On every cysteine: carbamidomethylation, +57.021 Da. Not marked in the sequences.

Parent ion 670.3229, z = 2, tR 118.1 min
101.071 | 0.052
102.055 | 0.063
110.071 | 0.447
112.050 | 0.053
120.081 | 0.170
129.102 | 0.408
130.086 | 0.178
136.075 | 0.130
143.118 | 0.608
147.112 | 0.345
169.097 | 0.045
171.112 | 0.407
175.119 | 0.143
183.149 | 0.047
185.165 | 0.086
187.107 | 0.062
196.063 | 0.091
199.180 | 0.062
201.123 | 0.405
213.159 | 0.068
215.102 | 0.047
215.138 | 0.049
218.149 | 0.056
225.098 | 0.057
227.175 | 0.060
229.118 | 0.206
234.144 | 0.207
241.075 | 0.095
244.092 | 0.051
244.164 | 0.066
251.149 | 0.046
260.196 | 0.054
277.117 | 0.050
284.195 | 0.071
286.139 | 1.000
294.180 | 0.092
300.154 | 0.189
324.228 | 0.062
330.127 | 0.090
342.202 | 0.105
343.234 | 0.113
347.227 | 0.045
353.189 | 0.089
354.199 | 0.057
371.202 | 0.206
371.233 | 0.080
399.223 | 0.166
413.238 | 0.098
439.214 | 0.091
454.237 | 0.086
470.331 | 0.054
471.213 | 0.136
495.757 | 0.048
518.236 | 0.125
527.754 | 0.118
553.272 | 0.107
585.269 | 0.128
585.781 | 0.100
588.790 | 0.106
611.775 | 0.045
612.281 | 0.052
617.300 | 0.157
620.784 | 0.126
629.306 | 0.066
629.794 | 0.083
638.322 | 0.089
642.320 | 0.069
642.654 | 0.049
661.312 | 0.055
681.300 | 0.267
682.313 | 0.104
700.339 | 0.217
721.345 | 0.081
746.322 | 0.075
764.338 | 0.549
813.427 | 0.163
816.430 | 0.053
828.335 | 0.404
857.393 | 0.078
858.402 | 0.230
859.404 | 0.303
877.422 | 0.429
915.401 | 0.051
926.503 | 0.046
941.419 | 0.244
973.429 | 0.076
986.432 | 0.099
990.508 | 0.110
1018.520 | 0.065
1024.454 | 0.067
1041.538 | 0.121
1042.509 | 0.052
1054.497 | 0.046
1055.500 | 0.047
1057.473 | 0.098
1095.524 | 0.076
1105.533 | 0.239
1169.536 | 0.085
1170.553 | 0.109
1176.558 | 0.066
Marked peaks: 147.112 (y1+), 234.144 (y2+), 371.202 (y3+), 518.236 (y4+), 681.300 (y5+), 828.335 (y6+), 941.419 (y7+), 471.213 (y7++), 1054.497 (y8+), 527.754 (y8++), 1169.536 (y9+), 585.269 (y9++), 620.784 (y10++), 171.112 (b2+), 286.139 (b3+), 399.223 (b4+), 129.102 (y1-H2O+), 130.086 (y1-NH3+), 353.189 (y3-H2O+), 454.237 (y4-CH4SO+), 617.300 (y5-CH4SO+), 764.338 (y6-CH4SO+), 877.422 (y7-CH4SO+), 439.214 (y7-CH4SO++), 990.508 (y8-CH4SO+), 495.757 (y8-CH4SO++), 1105.533 (y9-CH4SO+), 553.272 (y9-CH4SO++), 588.790 (y10-CH4SO++), 611.775 (y10-H2O++), 143.118 (a2+), 638.322 (p-CH4SO++), 661.312 (p-H2O++), 199.180 (LL-CO internal), 201.123 (DL-CO internal), 225.098 (HS internal), 227.175 (LL internal), 229.118 (DL internal), 300.154 (ADL internal), 342.202 (DLL internal), 413.238 (ADLL internal), 110.071 (Imm-H), 136.075 (Imm-Y), 612.281 (y10-H2O++ M+1), 1055.500 (y8+ M+1)
Best candidate: VADLLM(+15.99)YM(+15.99)HSK, probability 99%
Modified residues: oxidation on M6 and oxidation on M8 | Formula: C58H94N14O18S2 | Error: +0.0 ppm | Intensity explained: 67% | Bond coverage: 10 of 10 | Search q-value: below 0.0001 | Species: Danio rerio | Neutral mass: 1338.631 Da | Residues the ladder does not order: none

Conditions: Source organism: Danio rerio. The sample: material: whole brain homogenate. Protease for the digest: trypsin. Instrument = Q Exactive.